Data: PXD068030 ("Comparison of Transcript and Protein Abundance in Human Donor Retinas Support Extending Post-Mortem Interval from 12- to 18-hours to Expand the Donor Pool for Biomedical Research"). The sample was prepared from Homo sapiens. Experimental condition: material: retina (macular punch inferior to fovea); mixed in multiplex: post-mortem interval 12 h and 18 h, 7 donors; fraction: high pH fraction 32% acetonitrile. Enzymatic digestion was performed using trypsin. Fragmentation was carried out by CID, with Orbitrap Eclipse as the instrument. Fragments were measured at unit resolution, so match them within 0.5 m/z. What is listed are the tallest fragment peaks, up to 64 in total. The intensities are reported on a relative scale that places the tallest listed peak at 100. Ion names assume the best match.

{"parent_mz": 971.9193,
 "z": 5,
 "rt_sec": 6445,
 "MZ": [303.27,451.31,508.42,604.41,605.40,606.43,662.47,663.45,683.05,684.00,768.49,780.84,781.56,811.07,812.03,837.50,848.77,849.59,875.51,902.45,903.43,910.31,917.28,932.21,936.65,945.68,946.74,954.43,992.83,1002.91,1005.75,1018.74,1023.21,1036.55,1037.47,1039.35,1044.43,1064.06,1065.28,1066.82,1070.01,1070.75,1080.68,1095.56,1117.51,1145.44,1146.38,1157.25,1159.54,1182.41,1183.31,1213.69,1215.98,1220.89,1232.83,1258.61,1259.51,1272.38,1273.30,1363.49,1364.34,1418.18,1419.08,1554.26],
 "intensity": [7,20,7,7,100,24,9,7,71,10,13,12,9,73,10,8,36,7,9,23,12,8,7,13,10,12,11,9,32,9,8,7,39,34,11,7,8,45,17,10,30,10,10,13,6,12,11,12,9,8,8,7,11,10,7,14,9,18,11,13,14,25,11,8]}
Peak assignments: y1+ = 451.31, y2+ = 508.42, y3+ = 605.40, y3++ = 303.27, y4+ = 768.49, y12++ = 875.51, y13++ = 932.21, y17++ = 1157.25, y18++ = 1213.69, b7++ = 683.05, b9++ = 780.84, b10++ = 837.50, b11++ = 902.45, b13++ = 1002.91, b14++ = 1066.82, b16++ = 1159.54, b17++ = 1215.98, b18++ = 1272.38, b23++ = 1554.26, b4+ or b15++ = 1095.56, y3+ iso1 = 606.43
Sequence: [TMTpro]-K[TMTpro]NPFGLVPVLENSQGQLIYESAITC[Carbamidomethyl]EYLDEAYPGK[TMTpro], probability 98%
Modifications: a TMTpro tag on the N-terminus, a TMTpro tag on K1, carbamidomethylation on C25 and a TMTpro tag on K35
Calculated monoisotopic mass: 4854.5612 Da
Precursor mass error: -0.2 ppm
Explained intensity: 38%
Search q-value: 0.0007